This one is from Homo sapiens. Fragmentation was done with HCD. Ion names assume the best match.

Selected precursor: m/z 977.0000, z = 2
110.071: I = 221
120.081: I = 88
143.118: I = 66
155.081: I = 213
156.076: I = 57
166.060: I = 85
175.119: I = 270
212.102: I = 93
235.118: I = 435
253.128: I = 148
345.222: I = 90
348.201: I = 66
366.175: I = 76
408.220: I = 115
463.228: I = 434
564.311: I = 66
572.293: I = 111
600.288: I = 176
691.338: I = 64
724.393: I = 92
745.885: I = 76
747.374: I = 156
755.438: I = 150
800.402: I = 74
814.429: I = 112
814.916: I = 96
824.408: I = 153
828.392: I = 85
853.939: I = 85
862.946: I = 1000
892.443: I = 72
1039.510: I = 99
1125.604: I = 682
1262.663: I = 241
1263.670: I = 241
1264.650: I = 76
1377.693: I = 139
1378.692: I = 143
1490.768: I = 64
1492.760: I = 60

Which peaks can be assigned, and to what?
175.119 [y1], 345.222 [y3], 755.438 [y7], 1125.604 [y10], 1262.663 [y11], 1377.693 [y12], 1490.768 [y13], 745.885 [y13 2+], 814.429 [y14 2+], 862.946 [y15 2+], 463.228 [b4], 691.338 [b6], 828.392 [b7], 853.939 [y15-H2O 2+], 800.402 [a7], 235.118 [int. PH], 348.201 [int. PHL], 366.175 [int. HLD], 600.288 [int. PHLDH], 110.071 [imm(H)], 1263.670 [y11 M+1], 1378.692 [y12 M+1]

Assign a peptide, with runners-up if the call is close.
1. LDPHLDHPC[Carbamidomethyl]LPLAEAVR, 0.99

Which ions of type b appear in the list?
b4, b6 and b7.

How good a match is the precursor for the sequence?
The computed m/z is 977.0042; the error is therefore -4.3 ppm.

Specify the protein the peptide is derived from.
E3 ubiquitin-protein ligase TRIM56 (TRIM56, Q9BRZ2), residues 194 to 210.